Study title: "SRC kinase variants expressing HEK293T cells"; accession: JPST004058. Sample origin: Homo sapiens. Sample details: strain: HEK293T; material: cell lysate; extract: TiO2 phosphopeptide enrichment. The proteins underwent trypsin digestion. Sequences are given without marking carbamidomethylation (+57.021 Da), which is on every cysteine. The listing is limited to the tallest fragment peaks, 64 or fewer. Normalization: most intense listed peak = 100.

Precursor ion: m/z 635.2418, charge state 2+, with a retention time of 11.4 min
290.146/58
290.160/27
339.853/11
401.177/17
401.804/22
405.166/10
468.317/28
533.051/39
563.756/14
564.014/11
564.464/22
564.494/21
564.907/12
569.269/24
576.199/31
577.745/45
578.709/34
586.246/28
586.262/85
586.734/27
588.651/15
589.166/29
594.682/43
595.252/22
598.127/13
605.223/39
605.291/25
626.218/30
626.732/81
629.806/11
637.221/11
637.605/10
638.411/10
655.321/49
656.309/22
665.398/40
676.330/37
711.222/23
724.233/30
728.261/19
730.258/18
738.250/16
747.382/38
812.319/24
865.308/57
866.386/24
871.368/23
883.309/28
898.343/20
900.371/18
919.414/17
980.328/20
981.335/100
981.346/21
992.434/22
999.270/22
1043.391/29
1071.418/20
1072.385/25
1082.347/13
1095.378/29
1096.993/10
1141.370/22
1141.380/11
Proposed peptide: KY[+79.9663]Y[+79.9663]LHDDR
Match confidence: 0.99
PTMs: phosphorylation on Y2 and phosphorylation on Y3
Molecular formula: C50H74N14O21P2
Matched intensity: 23%
Bonds covered: 6 of 7
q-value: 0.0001
Neutral mass: 1268.469 Da
Residues the ladder does not order: L4-H5
Peak annotations:
  290.146 y2
  405.166 y3
  655.321 y5
  898.343 y6
  1141.380 y7
  865.308 b5
  980.328 b6
  1095.378 b7
  598.127 b3-NH3
  711.222 b4-NH3
  586.246 p-H3PO4++
  626.732 p-NH3++